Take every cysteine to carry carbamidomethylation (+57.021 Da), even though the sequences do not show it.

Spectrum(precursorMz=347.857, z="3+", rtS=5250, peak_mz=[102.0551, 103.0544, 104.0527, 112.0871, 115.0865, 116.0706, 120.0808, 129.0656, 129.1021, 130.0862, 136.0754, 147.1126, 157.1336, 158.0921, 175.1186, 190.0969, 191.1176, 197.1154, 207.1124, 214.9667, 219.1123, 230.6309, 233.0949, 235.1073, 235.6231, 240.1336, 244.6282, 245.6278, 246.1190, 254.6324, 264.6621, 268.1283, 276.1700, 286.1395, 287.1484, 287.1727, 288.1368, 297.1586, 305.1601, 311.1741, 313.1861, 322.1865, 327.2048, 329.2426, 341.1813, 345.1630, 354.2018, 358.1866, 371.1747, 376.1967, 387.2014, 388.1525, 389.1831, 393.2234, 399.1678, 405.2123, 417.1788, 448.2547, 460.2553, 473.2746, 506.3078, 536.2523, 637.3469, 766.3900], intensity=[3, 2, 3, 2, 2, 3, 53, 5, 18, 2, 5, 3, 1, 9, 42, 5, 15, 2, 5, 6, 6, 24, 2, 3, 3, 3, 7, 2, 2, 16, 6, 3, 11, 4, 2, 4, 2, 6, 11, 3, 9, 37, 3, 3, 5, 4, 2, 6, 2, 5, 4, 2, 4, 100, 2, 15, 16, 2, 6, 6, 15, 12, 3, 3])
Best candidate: FKEMIAFR [99%]
Elemental formula: C49H76N12O11S; Matched intensity: 62%; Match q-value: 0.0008; Precursor neutral mass: 1040.549 Da; Stretches of unproven order: F1-K2
Ions assigned: {"393.2234": "y3", "120.0808": "imm. F", "175.1186": "y1", "322.1865": "y2", "506.3078": "y4", "191.1176": "AF-CO internal", "405.2123": "b3", "536.2523": "b4", "305.1601": "y2-NH3", "276.1700": "b2", "158.0921": "y1-NH3", "219.1123": "AF internal", "376.1967": "y3-NH3", "387.2014": "b3-H2O", "389.1831": "KEM internal", "104.0527": "imm. M", "102.0551": "imm. E", "766.3900": "y6", "637.3469": "y5", "197.1154": "y3²⁺", "371.1747": "KEM-H2O internal", "112.0871": "imm. R-NH3"}

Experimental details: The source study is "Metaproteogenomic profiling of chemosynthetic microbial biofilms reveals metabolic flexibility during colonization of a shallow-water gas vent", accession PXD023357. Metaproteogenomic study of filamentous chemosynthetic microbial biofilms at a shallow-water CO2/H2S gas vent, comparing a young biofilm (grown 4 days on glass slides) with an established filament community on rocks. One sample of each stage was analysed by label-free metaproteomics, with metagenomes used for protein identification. Sample conditions: organism: microbial mat metagenome (Epsilon- and Gammaproteobacteria); material: filamentous microbial biofilm; setting: shallow-water marine gas vent, about 3 m depth; extract: total protein, Laemmli buffer and urea, in-gel trypsin digest; method: label-free nanoLC-MS/MS, C18, Q Exactive HF, data-dependent acquisition. The peptides result from digestion with trypsin.